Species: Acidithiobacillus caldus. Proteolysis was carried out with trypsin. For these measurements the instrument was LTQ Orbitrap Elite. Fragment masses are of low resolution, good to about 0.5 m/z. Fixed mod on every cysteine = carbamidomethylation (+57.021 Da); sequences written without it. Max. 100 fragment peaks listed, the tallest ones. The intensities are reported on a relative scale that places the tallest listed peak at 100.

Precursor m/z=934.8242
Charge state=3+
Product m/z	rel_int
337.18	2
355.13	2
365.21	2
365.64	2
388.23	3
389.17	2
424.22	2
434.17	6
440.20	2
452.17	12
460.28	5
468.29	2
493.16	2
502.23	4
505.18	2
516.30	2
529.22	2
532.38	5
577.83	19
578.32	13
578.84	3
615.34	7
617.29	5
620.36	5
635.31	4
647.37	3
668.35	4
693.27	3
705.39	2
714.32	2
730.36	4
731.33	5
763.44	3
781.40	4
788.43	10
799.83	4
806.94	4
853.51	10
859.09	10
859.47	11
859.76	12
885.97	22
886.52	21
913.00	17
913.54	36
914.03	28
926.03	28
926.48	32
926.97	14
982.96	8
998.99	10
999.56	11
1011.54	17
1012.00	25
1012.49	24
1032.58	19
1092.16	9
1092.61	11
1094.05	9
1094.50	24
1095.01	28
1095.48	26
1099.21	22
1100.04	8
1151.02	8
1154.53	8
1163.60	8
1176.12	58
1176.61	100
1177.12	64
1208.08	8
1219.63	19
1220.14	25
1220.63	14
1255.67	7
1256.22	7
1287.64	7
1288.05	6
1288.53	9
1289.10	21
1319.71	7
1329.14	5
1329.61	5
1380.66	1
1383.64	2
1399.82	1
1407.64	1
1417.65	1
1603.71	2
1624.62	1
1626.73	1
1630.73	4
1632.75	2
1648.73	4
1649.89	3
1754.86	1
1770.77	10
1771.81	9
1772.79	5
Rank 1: IGGHSPAWLLPAGFEDLGPARAEALEK, probable, 90%
Error: +0.3 ppm; Backbone bonds with an ion: 10 of 26; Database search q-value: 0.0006; Observed mass: 2801.451 Da; Order not shown by the fragments: I1-G3, P6-A7, P11-E15, L17-E23, L25-K27
What each peak is: 1176.61: y22++; 1220.14: y23++; 885.97: y17++; 1032.58: b10; 577.83: y11++; 452.17: b5; 859.47: y24+++; 998.99: y19++; 1770.77: y17; 788.43: b8-H2O; 1092.16: y20++; 1288.53: y24++; 1771.81: y17 M+1; 1208.08: b24++; 1154.53: y11; 1319.71: b26-H2O++; 434.17: b5-H2O; 620.36: b7; 460.28: y4; 1630.73: b16-H2O; 635.31: y12++; 1648.73: b16; 1649.89: b16 M+1; 365.21: b4; 424.22: a5